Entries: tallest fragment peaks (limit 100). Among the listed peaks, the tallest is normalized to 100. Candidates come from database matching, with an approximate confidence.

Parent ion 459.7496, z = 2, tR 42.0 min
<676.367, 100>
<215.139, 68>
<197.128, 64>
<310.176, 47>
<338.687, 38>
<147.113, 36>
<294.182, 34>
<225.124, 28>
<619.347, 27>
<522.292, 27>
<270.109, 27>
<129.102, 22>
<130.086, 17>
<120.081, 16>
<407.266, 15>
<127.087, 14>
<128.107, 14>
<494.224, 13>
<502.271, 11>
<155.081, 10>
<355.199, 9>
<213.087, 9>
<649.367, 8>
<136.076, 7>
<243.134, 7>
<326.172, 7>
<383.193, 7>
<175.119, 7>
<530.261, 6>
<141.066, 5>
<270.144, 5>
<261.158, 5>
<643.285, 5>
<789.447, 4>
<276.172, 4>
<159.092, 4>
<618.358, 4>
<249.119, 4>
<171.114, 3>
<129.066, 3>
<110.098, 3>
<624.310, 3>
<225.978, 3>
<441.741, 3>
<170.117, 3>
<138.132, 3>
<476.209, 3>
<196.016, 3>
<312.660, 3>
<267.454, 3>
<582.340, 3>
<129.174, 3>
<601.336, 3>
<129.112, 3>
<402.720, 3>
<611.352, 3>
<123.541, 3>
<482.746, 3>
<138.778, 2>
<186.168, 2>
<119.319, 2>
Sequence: ELGPDLFK
Conf.: 99%
Modifications: none; Chemical formula: C43H67N9O13; Theoretical neutral mass: 917.4858 Da; Precursor error: -1.3 ppm
Ions assigned: imm. F at 120.081, GP-CO internal at 127.087, y1-H2O at 129.102, y1-NH3 at 130.086, y1 at 147.113, GP internal at 155.081, LG internal at 171.114, PD internal at 213.087, a2 at 215.139, b2-H2O at 225.124, b2 at 243.134, LF internal at 261.158, GPD internal at 270.109, y2-H2O at 276.172, y2 at 294.182, y5++ at 310.176, PDL internal at 326.172, y6++ at 338.687, LGPD internal at 383.193, y3 at 407.266, b5-H2O at 494.224, y4 at 522.292, y5-H2O at 601.336, y5 at 619.347, y6 at 676.367, y7 at 789.447

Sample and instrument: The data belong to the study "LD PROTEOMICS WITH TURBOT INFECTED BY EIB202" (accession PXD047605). organism=Scophthalmus maximus. The sample: material: liver lipid droplets; time: 48 hours post-injection; treatment: PBS injection (control). The enzyme used for digestion was trypsin. Instrument: Q Exactive HF; fragmentation: HCD.